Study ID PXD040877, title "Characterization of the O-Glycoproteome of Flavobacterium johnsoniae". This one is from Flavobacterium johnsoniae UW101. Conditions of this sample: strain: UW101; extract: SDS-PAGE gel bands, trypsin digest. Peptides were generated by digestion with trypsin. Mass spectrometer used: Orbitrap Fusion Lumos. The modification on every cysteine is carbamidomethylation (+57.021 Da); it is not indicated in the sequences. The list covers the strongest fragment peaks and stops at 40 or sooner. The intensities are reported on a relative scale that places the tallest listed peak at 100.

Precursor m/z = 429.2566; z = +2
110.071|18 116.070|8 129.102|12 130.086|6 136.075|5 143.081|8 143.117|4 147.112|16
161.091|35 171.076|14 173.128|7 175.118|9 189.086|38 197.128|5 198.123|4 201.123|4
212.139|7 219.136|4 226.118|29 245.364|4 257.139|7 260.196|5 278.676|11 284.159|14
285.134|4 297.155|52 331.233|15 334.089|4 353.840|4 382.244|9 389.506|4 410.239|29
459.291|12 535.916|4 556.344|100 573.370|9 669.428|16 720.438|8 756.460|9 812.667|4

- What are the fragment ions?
  556.34 y5, 297.16 internal PQA, 189.09 b2, 161.09 a2, 410.24 internal LPQA, 226.12 internal PQ, 669.43 y6, 147.11 y1, 331.23 y3, 171.08 b2-H2O, 284.16 b3-H2O, 459.29 y4, 129.10 y1-H2O, 278.68 y5^2, 756.46 y7, 173.13 internal SL-CO, 130.09 y1-NH3, 260.20 y2, 201.12 internal SL, 198.12 internal PQ-CO

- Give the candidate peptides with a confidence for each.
  * TSLPQALK (0.99)

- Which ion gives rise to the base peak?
  m/z: 556.344 | Ion: y5 | Description: the last 5 residues (PQALK), charge 1+

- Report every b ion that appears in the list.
  b2.

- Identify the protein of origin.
  Putative K(+)-stimulated pyrophosphate-energized sodium pump (hppA, A5FJW6), residues 120 to 127.

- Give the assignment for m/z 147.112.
  m/z 147.112 is y1: the last residue (K), charge 1+.